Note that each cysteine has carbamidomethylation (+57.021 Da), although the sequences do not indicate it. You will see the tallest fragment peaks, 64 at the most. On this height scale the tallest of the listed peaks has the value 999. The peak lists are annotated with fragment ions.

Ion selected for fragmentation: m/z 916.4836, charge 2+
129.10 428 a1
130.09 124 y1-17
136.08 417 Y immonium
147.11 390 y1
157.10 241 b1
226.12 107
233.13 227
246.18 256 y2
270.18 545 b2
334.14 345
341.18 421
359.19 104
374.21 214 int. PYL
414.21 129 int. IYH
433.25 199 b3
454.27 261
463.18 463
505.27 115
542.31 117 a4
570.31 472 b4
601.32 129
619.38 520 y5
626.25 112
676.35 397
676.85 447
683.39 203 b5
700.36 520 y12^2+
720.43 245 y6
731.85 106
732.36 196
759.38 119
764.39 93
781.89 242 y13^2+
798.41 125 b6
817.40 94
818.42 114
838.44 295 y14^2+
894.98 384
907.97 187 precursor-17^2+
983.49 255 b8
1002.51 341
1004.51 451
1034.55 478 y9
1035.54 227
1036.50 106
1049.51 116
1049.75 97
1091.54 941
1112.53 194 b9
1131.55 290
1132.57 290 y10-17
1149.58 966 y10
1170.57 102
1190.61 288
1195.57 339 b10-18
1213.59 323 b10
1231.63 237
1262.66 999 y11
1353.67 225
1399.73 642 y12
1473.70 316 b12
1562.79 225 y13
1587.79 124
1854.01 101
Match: [+43.0058]-IIYHLDGQETPYLVK
Chance of being right: 99%
Alternatives: none
Modifications: carbamylation on the N-terminus
Calculated monoisotopic mass: 1830.9516 Da
Precursor mass error: +0.6 ppm
Intensity explained: 58%
Bond coverage: 12 of 14
Order not fixed by the main ion series: G7-Q8, P11-Y12

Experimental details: Sampled organism(s): Homo sapiens. Conditions of this sample: strain: U2OS; treatment: untreated; time: 0 h; extract: His10-SUMO-2 conjugate purification (denaturing). Digestion: trypsin. Fragmented using HCD.